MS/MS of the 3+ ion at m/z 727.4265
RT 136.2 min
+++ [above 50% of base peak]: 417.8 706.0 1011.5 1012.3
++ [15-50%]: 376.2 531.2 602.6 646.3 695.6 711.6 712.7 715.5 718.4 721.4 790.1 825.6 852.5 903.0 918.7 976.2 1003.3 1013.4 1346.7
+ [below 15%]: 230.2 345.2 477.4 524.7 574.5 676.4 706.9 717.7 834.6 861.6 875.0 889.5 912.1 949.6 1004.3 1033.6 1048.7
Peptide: [+229.1629]-DSVASTVSGVVDK[+229.1629]TK[+229.1629]
Posterior probability: 99%
Alternatives: n/a
Modified residues: a TMT 6/10/11-plex tag on the N-terminus, a TMT 6/10/11-plex tag on K13 and a TMT 6/10/11-plex tag on K15; Formula: C86[13C]12H169N20[15N]3O31; Calculated mass: 2179.2668 Da; Share of listed intensity explained: 44%; Observed mass: 2179.258 Da
Peak assignments: y3++ = 417.8 | b12 = 1346.7 | y14++ = 918.7 | y12++ = 825.6 | y11++ = 790.1 | prec-H2O+++ = 721.4 | y8++ = 646.3 | b13++ = 852.5 | b3 = 531.2 | y1 = 376.2 | b14++ = 903.0 | y5 = 1048.7 | y4 = 949.6 | y3 = 834.6 | y2 = 477.4 | b7 = 889.5 | b9 = 1033.6 | y5++ = 524.7 | y13++ = 875.0 | y6++ = 574.5 | b1 = 345.2

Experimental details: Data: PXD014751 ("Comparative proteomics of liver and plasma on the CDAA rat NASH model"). The sample was obtained from Rattus norvegicus. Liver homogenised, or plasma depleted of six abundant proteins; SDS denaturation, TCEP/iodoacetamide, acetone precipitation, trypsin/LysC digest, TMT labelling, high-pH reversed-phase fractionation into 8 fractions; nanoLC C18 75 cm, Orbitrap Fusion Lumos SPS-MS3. Protein digestion was performed with trypsin. Mass spectrometer Orbitrap Fusion Lumos, fragmentation CID. Fragment m/z values are accurate only to about 0.5.